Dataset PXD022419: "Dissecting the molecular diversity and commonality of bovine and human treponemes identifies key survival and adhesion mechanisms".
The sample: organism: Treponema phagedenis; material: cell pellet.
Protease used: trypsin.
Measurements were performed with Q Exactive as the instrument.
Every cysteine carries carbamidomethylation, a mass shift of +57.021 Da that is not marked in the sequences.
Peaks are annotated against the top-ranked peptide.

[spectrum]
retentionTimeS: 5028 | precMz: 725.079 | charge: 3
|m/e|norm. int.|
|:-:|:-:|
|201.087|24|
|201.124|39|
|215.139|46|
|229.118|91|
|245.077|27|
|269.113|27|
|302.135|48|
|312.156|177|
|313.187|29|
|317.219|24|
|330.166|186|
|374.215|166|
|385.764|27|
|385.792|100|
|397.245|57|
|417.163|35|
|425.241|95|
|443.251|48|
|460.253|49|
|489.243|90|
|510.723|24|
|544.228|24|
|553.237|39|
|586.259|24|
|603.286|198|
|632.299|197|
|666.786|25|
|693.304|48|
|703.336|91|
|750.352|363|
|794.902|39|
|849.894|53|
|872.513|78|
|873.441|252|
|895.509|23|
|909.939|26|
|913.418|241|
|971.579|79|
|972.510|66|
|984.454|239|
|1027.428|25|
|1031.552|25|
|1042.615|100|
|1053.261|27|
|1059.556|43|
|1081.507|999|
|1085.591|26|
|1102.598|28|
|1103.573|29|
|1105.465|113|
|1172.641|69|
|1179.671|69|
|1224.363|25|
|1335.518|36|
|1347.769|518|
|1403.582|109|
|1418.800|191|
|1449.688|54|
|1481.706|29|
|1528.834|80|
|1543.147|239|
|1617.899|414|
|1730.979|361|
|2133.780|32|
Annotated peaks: [(317.219, "y_3 +AVK"), (872.513, "y_8"), (971.579, "y_9 +V"), (1042.615, "y_10 +A"), (1179.671, "y_11 +H"), (1347.769, "y_13 +PA"), (1418.800, "y_14 +A"), (1617.899, "y_16 +AQ"), (1730.979, "y_17 +I"), (229.118, "b_2 +LD"), (330.166, "b_3 +T"), (443.251, "b_4 +I"), (312.156, "b_3-H2O"), (425.241, "b_4-H2O"), (201.124, "a_2"), (313.187, "int(IAQ)")]
Suggested sequence: LDTIIAQAPAHAVEALLEAVK
Confidence: confident, 99%
Theoretical neutral mass: 2172.2154 Da; Share of listed intensity explained: 35%; Cleavages seen: 11 of 20; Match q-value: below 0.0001; Protein: Uncharacterized protein (TPHV1_360002, A0A0B7GUX9); Precursor neutral mass: 2172.215 Da